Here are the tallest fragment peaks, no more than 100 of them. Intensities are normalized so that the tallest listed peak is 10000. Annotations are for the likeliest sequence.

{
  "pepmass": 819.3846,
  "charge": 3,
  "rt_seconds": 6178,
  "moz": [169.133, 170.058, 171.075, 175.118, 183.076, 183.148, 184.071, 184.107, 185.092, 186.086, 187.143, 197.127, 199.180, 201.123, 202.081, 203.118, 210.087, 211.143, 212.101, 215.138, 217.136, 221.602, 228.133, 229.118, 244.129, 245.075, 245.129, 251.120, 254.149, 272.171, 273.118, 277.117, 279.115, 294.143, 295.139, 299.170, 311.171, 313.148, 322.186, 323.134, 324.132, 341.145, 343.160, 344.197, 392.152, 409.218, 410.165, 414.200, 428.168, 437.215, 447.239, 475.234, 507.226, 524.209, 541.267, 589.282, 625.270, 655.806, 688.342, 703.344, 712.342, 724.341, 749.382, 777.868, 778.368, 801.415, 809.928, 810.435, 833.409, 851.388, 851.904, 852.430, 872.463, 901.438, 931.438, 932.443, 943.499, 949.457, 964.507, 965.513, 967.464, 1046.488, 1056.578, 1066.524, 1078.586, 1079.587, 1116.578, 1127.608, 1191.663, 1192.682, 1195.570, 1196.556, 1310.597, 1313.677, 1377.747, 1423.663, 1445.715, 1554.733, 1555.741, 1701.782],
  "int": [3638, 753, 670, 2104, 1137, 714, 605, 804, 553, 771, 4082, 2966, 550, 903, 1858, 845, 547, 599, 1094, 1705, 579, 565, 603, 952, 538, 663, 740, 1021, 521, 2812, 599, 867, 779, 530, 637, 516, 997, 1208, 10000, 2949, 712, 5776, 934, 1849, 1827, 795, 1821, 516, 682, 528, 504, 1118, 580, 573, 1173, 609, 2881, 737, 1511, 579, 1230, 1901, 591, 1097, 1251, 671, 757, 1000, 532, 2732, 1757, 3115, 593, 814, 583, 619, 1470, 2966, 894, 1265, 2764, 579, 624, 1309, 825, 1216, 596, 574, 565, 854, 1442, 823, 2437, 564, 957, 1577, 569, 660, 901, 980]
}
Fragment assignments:
mz,ion
175.118,y1 +R
322.186,y2 +F
437.215,y3 +D
625.270,y5 +GM
724.341,y6 +V
852.430,y7 +K
967.464,y8 +D
1066.524,y9 +V
1195.570,y10 +E
1310.597,y11 +D
655.806,y11(2+)
1423.663,y12 +L
712.342,y12(2+)
1554.733,y13 +M
777.868,y13(2+)
1701.782,y14 +F
851.388,y14(2+)
949.457,y16(2+) +PV
475.234,y8-H2O(2+)
589.282,y10-H2O(2+)
703.344,y12-H2O(2+)
183.076,b2-NH3
341.145,b4-NH3
428.168,b5-NH3
311.171,int(NPV)
344.197,int(PVF)
507.226,int(FMLD)
778.368,y13(2+) iso1
1555.741,y13 iso1
Ranking:
1. QAGTSNPVFMLDEVDKVGMDFR 99%
PTMs: none
Formula: C106H166N28O35S2
Intensity explained: 44%
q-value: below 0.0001
From protein: Lon protease (lon, A0A0K2GGH6)
Protein's organism: Nitrospira moscoviensis
Probable co-eluting peptide: TLNSALNDLAMDAALAAIFHQEK, 3+, precursor 819.75. Ions: b2 215.138, y4 541.267, y5 688.342, y6 801.415, y7 872.463, y8 943.499, y9 1056.578, y10 1127.608, y12 1313.677

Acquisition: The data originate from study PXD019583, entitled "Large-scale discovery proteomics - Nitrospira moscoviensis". Taxonomy: Nitrospira moscoviensis. Sample conditions: run type: fraction series; strain: M-1; genome: NZ_CP011801.1; material: cells; medium: NOB mineral salts medium with nitrite; setting: membrane bioreactor, steady state; extract: soluble protein fraction, high pH reversed-phase fractionated; fraction: high pH fraction 6. Protease for the digest: trypsin. Tandem mass spectra were obtained on Q Exactive.